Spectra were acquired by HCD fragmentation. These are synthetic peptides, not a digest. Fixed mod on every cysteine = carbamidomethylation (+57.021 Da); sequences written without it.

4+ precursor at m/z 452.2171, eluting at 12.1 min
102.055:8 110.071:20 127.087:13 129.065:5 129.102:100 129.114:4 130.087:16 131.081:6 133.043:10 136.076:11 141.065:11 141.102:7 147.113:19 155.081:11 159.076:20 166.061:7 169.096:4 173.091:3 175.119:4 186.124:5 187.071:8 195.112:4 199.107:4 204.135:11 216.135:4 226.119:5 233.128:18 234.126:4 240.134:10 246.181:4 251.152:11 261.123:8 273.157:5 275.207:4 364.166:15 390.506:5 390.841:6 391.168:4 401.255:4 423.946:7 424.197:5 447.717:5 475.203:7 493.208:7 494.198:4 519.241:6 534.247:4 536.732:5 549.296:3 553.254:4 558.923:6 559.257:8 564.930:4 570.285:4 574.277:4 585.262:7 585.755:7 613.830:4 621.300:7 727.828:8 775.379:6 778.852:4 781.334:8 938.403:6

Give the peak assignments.
y1-H2O at 129.102, imm H at 110.071, y1 at 147.113, y1-NH3 at 130.087, y3 at 364.166, imm Y at 136.076, y2 at 204.135, b2 at 251.152, imm C(cam) at 133.043, y12^2+ at 727.828, imm E at 102.055, y6 at 781.334, y9^2+ at 585.755, y4-H2O at 475.203, y5 at 621.300, y14^4+ at 423.946, y4 at 493.208, y13^3+ at 519.241, y9^3+ at 390.841, y14^4+ isotope at 424.197, precursor-H2O^4+ at 447.717, y2-H2O at 186.124, imm R at 129.114, y6^2+ at 391.168, y14^3+ at 564.930

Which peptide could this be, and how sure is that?
* IHTGARPYECKECGK (near certain)